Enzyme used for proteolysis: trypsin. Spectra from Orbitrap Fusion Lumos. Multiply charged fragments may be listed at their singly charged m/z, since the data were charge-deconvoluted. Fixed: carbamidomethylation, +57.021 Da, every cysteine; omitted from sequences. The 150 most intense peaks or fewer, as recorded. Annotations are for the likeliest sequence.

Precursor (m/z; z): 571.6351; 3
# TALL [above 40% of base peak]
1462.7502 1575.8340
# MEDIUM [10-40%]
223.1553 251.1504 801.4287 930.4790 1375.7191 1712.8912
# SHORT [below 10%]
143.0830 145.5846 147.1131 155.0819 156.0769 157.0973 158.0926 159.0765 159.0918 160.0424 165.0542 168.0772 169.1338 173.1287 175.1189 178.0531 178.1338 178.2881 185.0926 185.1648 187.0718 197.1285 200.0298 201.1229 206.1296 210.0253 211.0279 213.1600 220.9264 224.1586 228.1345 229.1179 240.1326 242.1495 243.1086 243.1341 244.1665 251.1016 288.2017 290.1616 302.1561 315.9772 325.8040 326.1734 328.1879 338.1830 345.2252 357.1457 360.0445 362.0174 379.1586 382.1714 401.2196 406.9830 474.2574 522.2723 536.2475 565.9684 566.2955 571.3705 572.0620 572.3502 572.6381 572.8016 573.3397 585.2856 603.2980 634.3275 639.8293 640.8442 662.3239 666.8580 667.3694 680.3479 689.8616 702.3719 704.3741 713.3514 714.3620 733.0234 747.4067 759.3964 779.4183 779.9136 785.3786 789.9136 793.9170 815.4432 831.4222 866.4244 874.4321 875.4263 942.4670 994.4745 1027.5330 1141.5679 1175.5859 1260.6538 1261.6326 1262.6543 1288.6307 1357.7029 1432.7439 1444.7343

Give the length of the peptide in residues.
The peptide has 15 residues.

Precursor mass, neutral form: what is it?
Applying (m/z − 1.00728) × 3 yields 1711.883 Da.

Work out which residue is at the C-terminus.
Arginine (R).

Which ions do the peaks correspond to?
internal SP-CO	157.0973
y1-NH3	158.0926
internal LS-CO	173.1287
y1	175.1189
internal SP	185.0926
internal LS	201.1229
a2	223.1553
a2 M+1	224.1586
b2	251.1504
y2	288.2017
b3	338.1830
y7²⁺	401.2196
b5	522.2723
y11²⁺	639.8293
y6	704.3741
b13²⁺	713.3514
y14-H2O²⁺	779.4183
y14-NH3²⁺	779.9136
y7	801.4287
y9-NH3	1027.5330
y11-H2O	1260.6538
y11-NH3	1261.6326
y12-H2O	1357.7029
y12	1375.7191
y13-H2O	1444.7343
y13	1462.7502
y14	1575.8340
prec	1712.8912

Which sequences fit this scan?
HLSPSFSRPPSMTIR [firm]

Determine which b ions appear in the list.
b2, b3, b5 and b13.